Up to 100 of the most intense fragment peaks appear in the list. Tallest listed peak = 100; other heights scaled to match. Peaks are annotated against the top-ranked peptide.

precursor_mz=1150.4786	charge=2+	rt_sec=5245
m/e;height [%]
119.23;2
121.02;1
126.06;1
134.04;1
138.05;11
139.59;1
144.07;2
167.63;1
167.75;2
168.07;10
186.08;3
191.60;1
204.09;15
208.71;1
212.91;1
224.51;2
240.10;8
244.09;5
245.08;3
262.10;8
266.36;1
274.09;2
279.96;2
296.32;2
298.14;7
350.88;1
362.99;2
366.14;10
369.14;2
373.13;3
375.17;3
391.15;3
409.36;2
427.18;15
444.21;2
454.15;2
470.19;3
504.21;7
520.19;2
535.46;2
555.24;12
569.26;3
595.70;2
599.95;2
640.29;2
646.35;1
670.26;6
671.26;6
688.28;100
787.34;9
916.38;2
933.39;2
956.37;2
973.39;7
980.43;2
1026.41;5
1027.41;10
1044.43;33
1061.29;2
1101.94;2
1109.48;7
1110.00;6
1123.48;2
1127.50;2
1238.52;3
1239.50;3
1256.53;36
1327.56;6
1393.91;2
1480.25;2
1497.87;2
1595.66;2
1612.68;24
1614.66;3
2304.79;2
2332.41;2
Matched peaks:
mz,ion
134.04,y1
244.09,y2-H2O
245.08,y2-NH3
262.10,y2
298.14,int. PAE
373.13,y3-H2O
375.17,b3
391.15,y3
427.18,int. PAEE
470.19,int. NEPE
504.21,b4
520.19,y4
555.24,int. PAEEQ
569.26,int. PGGEEV
670.26,y6-H2O
688.28,y6
787.34,y7
916.38,y8
956.37,b8-NH3
973.39,b8
980.43,b9-CH4SO
1026.41,b9-H2O
1027.41,b9-NH3
1044.43,b9
1123.48,b10-H2O
1239.50,y12-NH3
1256.53,y12
1327.56,y13
1595.66,b15-NH3
1612.68,b15
Candidate: M[Oxidation]LNEPEDQAPGGEEVPAEEQD (very strong)
Modifications: oxidation on M1
Cleavages seen: 11 of 20
Species: Homo sapiens
Order not fixed by the main ion series: M1-N3, P5-Q8, P10-E13, P16-A17

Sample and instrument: In terms of species, the sample is from Homo sapiens. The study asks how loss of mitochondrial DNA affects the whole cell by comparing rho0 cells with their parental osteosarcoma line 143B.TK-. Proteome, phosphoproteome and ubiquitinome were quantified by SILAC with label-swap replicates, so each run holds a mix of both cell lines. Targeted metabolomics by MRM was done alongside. The sample: material: cells; strain: 143B.TK- and its rho0 derivative (mixed); method: SILAC labelling, Q Exactive; silac mix: rho0 cells versus parental 143B.TK- cells. Precursor fragmentation: HCD.